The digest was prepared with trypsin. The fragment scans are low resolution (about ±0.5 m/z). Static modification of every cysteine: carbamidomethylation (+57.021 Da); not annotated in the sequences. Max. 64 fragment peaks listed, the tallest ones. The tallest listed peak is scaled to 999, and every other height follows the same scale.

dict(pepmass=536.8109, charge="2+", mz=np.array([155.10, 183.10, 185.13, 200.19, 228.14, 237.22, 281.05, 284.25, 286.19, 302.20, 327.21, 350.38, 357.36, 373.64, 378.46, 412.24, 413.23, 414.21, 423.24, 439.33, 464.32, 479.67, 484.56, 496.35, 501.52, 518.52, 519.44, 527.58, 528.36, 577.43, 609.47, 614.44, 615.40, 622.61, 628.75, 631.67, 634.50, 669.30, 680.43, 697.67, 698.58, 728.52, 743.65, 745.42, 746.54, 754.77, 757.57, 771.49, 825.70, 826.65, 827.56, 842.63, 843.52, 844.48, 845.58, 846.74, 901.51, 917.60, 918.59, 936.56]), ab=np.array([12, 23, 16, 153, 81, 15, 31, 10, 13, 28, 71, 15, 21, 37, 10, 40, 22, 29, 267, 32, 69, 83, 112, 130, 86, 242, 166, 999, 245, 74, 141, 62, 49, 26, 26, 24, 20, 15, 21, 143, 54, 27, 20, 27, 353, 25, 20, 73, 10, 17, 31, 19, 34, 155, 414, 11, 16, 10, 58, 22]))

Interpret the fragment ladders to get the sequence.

The precursor at m/z 536.8109 with charge 2+ has a neutral mass of 1071.607 Da.

From a start of water plus a proton (19.018), the y ions read from the C-terminal end:
y2 302.20: +283.18 = a gap that may be P + W (this step gives no order)
y3 439.33: +137.13 = H
y4 496.35: +57.02 = G
y5 609.47: +113.12 = L/I
y6 746.54: +137.07 = H
y7 845.58: +99.04 = V
MH+ exceeds the last y ion by 227.03, corresponding to a gap that may be A + R, or K/Q + V, or L/I + N (this step gives no order)

b-ion series, N-terminus onward, starting at 1.007 (a proton):
b2 228.14: +227.13 = a gap that may be A + R, or K/Q + V, or L/I + N (this step gives no order)
b3 327.21: +99.07 = V
b4 464.32: +137.11 = H
b5 577.43: +113.11 = L/I
b6 634.50: +57.07 = G
b7 771.49: +136.99 = H
b8 918.59: +147.10 = F
From the final b ion to the full peptide (MH+, water subtracted): 136.01 = a stretch of undetermined residues

From these steps alone: [gap 227.13]VHLGHF[gap 136.01]. L = Leu or Ile.

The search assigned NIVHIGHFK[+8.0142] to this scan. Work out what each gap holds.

NI accounts for the 227.13 gap (calc. 227.127).
K[+8.0142] accounts for the 136.01 gap (calc. 136.109).
Peptide mass: 1071.607 Da (calculated).

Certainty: 0.99
Annotated peaks: 302.20 y2, 439.33 y3, 496.35 y4, 609.47 y5, 746.54 y6, 845.58 y7, 423.24 y7++, 228.14 b2, 327.21 b3, 464.32 b4, 577.43 b5, 634.50 b6, 771.49 b7, 918.59 b8, 728.52 y6-H2O, 827.56 y7-H2O, 200.19 a2, 527.58 p-H2O++, 846.74 y7 iso1